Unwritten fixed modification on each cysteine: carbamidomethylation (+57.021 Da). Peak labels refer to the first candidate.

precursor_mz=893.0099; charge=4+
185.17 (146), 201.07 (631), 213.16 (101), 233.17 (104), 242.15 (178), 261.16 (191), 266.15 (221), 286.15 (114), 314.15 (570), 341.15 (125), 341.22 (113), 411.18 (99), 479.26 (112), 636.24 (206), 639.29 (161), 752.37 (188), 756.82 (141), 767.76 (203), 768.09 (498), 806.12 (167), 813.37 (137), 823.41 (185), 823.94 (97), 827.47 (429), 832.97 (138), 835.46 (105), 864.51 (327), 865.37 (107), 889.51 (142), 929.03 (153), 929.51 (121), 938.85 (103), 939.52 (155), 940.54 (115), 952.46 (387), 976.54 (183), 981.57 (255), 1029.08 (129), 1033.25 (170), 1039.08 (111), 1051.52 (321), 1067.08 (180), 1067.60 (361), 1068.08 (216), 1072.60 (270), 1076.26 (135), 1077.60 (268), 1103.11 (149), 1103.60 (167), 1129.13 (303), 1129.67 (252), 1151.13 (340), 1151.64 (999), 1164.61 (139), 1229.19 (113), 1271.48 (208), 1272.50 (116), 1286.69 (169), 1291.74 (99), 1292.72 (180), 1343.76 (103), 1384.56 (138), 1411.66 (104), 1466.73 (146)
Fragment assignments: y8 at 827.47, y10 at 1077.60, y12 at 1291.74, y15^2 at 832.97, y16^2 at 889.51, y18^2 at 981.57, y19^2 at 1039.08, y20^2 at 1067.60, y21^2 at 1103.11, y22^2 at 1151.64, y22^3 at 768.09, y24-NH3^2 at 1292.72
Best hit: LLKAVMRRWLPAGDALLQ(+0.98)MITIHLPSPVTAQK (prob. 90%)
Chemical formula: C163H274N44O41S2; Precursor error: -1.2 ppm; Matched intensity: 27%; Bond coverage: 10 of 31; Protein: Elongation factor 2 (EEF2, P13639); Location: 335-366; Protein's organism: Homo sapiens

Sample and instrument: The analysed material came from Homo sapiens. Recorded for this sample: run type: fraction series; material: cell lysate tryptic digest; method: 2D SCX-RP UHPLC-MS/MS, short gradients; fraction: SCX 100 mM salt step. Fragmentation technique: HCD.